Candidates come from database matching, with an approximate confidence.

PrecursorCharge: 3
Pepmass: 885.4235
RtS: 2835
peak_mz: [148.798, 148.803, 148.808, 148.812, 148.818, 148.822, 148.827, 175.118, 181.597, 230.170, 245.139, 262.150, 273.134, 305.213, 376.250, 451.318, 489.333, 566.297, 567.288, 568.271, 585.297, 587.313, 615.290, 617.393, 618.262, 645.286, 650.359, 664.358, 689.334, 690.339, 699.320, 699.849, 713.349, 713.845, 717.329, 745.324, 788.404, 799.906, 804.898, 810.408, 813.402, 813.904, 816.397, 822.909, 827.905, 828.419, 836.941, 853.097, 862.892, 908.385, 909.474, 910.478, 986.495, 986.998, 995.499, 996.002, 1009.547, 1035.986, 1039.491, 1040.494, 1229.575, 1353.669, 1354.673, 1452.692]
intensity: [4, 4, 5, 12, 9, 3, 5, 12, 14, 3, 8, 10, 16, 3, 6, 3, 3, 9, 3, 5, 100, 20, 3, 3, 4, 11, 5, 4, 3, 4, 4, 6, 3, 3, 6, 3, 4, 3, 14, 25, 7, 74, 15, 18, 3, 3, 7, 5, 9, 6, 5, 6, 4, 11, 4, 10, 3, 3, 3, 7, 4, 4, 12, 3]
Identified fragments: y(1) +R (175.118) | y(2) +S (262.150) | y(5) +PPE (585.297) | b(1) +[+304.2071]-A (376.250) | b(2) +I (489.333) | b(3) +Q (617.393) | b(7) (1229.575) | b(7)++ (615.290) | b(9)++ +PV (713.349) | y(5)-H2O (567.288) | y(5)-NH3 (568.271) | b(7)-H3PO4++ (566.297) | b(9)-H3PO4++ (664.358) | b(15)-H3PO4++ (986.495) | internal PPYTAD (645.286) | cleaved tag (305.213) | b(9)++ 13C (713.845)
Proposed peptides:
1. [+304.2071]-AIQEC[+57.0215]RS[+79.9663]PVPPYTADPPESR (prob. 0.90)
PTMs: a TMTpro tag on the N-terminus, carbamidomethylation on C5 and phosphorylation on S7 | Molecular formula: C105[13C]7H178N29[15N]2O39PS | Theoretical neutral mass: 2653.2532 Da | Error: -1.7 ppm | Cleavages seen: 8 of 19 | Protein: Striated muscle-specific serine/threonine-protein kinase (Speg, Q62407) | Residues: 608-627 | Organism: Mus musculus | Measured neutral mass: 2653.249 Da | Order not shown by the fragments: E4-S7, P8-V9, P10-D15, P16-E18

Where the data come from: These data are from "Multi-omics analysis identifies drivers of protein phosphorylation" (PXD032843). The sample was sourced from Mus musculus. The sample: strain: Collaborative Cross strains (mixed in multiplex); material: heart; treatment: fasted 6 hours; extract: Fe-NTA phosphopeptide enrichment; multiplexed samples: male and female mice of 58 Collaborative Cross strains plus pooled reference. Digest: trypsin. Which fragmentation method? HCD.